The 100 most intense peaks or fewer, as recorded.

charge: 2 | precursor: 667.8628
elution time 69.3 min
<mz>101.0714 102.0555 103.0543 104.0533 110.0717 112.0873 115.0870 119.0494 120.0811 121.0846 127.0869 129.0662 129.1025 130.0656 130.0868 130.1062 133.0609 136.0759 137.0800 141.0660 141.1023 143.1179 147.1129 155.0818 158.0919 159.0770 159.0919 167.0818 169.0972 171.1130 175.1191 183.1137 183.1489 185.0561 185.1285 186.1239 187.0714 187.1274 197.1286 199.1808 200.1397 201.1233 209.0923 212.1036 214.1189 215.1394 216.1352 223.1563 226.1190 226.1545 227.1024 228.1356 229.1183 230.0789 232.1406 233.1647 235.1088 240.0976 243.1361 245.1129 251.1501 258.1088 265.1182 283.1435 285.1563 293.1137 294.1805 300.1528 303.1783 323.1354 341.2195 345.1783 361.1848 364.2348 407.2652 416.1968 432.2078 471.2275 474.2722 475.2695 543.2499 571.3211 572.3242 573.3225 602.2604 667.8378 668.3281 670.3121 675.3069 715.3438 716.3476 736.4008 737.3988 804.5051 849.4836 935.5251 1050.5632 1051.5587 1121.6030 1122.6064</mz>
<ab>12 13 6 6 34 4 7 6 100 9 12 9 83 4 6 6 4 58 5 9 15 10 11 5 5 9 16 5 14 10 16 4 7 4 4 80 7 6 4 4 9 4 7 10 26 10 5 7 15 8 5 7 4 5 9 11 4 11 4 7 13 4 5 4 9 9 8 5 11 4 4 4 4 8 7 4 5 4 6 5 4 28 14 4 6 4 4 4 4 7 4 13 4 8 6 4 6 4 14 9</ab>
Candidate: NVADMGLNILFK - confident
Mods: none
Elemental formula: C60H99N15O17S
Theoretical neutral mass: 1333.7064 Da
Explained intensity: 38%
Species: Drosophila melanogaster
Order not shown by the fragments: N1-V2, D4-M5, G6-I9
Labelled peaks:
104.0533	imm(M)
120.0811	imm(F)
121.0846	imm(F) isotope
129.1025	y1-H2O
130.0868	y1-NH3
130.1062	y1-H2O isotope
147.1129	y1
186.1239	a2
187.1274	a2 isotope
214.1189	b2
285.1563	b3
294.1805	y2
341.2195	int. LNI
407.2652	y3
416.1968	int. MGLN
804.5051	y7
1050.5632	y9
1051.5587	y9 isotope
1121.6030	y10
1122.6064	y10 isotope

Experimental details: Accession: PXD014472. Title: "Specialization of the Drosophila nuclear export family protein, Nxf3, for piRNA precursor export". Material from Drosophila melanogaster was analysed. Sample conditions: strain: w1118; material: ovary; genotype: wild type (control); time: 3-5 days old; treatment: Nxf3 immunoprecipitation; extract: anti-Nxf3 immunoprecipitate, on-bead trypsin digest. The peptides come from proteins digested with trypsin. Recorded with HCD fragmentation (instrument: Q Exactive HF).